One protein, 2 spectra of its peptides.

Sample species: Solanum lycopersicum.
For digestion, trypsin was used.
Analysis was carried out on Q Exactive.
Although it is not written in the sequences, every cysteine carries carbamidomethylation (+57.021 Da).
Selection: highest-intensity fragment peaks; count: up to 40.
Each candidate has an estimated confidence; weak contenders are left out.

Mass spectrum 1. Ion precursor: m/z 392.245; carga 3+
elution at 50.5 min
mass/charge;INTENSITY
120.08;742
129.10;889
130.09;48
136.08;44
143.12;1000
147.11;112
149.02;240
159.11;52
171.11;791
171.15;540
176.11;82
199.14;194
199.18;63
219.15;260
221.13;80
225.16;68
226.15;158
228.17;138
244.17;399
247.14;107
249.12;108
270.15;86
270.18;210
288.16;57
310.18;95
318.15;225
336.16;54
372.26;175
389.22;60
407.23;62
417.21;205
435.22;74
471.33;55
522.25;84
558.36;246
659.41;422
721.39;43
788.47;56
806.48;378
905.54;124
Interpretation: VAVVFTSVKPK
Conf.: high, 99%
Peak assignments: {"a2+": 143.12, "y1-H2O+": 129.10, "b2+": 171.11, "immonium F": 120.08, "int VV-CO": 171.15, "y6+": 659.41, "y2+": 244.17, "y7+": 806.48, "int VF-CO": 219.15, "y5+": 558.36, "int FTS-H2O": 318.15, "b3+": 270.18, "int VV": 199.14, "y3+": 372.26, "y2-H2O+": 226.15, "int VK": 228.17, "y8+": 905.54, "y1+": 147.11, "int FT": 249.12, "int VF": 247.14, "int TSV-H2O": 270.15, "int FT-CO": 221.13, "int VFTS": 435.22, "int TSV": 288.16, "y7-H2O+": 788.47, "y4+": 471.33, "int FTS": 336.16, "y1-NH3+": 130.09}

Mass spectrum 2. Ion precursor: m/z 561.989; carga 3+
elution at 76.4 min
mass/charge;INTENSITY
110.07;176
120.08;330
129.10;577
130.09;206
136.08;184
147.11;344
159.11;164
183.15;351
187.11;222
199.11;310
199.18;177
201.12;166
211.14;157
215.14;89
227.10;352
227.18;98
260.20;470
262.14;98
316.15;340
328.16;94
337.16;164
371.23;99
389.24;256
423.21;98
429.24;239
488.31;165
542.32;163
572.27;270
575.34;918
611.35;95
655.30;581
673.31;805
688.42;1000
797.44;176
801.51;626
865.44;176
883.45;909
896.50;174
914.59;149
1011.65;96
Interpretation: KADQETPLILSVELK
Conf.: high, 99%
Peak assignments: {"y6+": 688.42, "y5+": 575.34, "b8+": 883.45, "b6+": 673.31, "y7+": 801.51, "b6-H2O+": 655.30, "y1-H2O+": 129.10, "y2+": 260.20, "int PL-CO": 183.15, "y1+": 147.11, "int SVE": 316.15, "int TP": 199.11, "b5+": 572.27, "y3+": 389.24, "int LSVE": 429.24, "int SV": 187.11, "y1-NH3+": 130.09, "int LI-CO": 199.18, "b8-H2O+": 865.44, "int LS": 201.12, "y4+": 488.31, "int SV-CO": 159.11, "b6++": 337.16, "int PL": 211.14, "y8+": 914.59, "y3-H2O+": 371.23, "int LI": 227.18, "y9+": 1011.65, "b6-H2O++": 328.16}

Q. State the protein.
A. Glyoxalase At5g48480-like N-terminal domain-containing protein (A0A3Q7GQY3).

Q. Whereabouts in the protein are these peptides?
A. VAVVFTSVKPK (18-28), KADQETPLILSVELK (61-75).

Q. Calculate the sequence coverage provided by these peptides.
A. Coverage = 26/354 residues = 7%.